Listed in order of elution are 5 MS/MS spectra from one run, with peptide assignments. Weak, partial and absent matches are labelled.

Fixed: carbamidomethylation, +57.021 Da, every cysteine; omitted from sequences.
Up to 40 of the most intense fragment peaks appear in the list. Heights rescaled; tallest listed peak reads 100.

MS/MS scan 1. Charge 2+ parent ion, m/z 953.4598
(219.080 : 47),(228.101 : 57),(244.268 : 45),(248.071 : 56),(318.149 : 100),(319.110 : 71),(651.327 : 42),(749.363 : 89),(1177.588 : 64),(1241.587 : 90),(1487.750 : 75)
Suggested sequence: M[Oxidation]AVTFVGNSTAIQEM[Oxidation]FK (60%)
Fragment annotation:
m/z 318.149: b3
m/z 1241.587: y11
m/z 1177.588: y11-64
m/z 219.080: b2

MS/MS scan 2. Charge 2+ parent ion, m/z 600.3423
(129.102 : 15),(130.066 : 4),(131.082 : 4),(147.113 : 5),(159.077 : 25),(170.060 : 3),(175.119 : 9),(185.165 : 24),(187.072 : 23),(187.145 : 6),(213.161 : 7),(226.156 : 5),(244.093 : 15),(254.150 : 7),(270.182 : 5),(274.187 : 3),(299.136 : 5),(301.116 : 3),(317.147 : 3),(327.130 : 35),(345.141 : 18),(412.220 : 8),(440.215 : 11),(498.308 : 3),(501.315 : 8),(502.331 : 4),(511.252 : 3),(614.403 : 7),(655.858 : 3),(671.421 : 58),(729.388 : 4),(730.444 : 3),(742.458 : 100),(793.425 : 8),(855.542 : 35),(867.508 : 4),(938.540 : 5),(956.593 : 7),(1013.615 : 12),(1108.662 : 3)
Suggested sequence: DAGTIAGLNIVR (90%)
Fragment annotation:
m/z 742.458: y7
m/z 671.421: y6
m/z 327.130: b4-18
m/z 855.542: y8
m/z 159.077: a2
m/z 185.165: int. IV-28
m/z 187.072: b2
m/z 345.141: b4
m/z 244.093: b3
m/z 1013.615: y10
m/z 440.215: b5-18
m/z 175.119: y1
m/z 501.315: y4
m/z 614.403: y5
m/z 213.161: int. IV
m/z 956.593: y9
m/z 317.147: a4
m/z 498.308: y10-18^2
m/z 511.252: b6-18
m/z 274.187: y2

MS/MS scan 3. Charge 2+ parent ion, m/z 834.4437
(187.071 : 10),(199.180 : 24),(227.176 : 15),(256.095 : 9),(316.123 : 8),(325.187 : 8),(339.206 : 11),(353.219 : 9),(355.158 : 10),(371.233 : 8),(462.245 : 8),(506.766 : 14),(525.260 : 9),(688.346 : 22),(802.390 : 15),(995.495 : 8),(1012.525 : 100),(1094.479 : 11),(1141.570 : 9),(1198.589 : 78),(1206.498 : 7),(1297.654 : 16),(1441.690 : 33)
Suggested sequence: ILGSVGEPINPETWR (99%)
Fragment annotation:
m/z 1012.525: y8
m/z 1198.589: y10
m/z 1441.690: y13
m/z 199.180: a2
m/z 688.346: y5
m/z 1297.654: y11
m/z 802.390: y6
m/z 227.176: b2
m/z 506.766: y8^2
m/z 187.071: int. GE
m/z 1141.570: y9
m/z 353.219: b4-18
m/z 371.233: b4
m/z 325.187: int. PIN
m/z 462.245: y3
m/z 995.495: y8-17

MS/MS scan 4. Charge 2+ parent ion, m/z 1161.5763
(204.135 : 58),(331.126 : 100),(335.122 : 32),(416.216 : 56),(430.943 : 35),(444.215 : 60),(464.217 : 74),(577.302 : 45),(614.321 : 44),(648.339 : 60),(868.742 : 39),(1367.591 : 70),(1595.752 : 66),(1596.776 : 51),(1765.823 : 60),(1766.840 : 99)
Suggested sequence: ASGDIIGIDLGTTNSCVAIMEGK (90%)
Fragment annotation:
m/z 331.126: b4
m/z 1766.840: y17 iso1
m/z 464.217: y4
m/z 1595.752: y15
m/z 444.215: b5
m/z 1765.823: y17
m/z 648.339: y6
m/z 204.135: y2
m/z 416.216: a5
m/z 577.302: y5
m/z 614.321: b7

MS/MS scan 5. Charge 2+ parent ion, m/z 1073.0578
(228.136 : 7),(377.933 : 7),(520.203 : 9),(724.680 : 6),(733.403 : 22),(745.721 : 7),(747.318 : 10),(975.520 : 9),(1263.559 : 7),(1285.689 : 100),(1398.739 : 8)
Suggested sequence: VQEENFIPNVIEPSFGIGR (90%)
Fragment annotation:
m/z 1285.689: y12
m/z 733.403: y7
m/z 747.318: b6
m/z 975.520: y9
m/z 520.203: int. EENF
m/z 228.136: b2

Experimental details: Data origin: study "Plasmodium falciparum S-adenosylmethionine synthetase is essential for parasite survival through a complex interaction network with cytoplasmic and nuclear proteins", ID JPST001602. The proteins were cleaved with trypsin. Fragmented using HCD.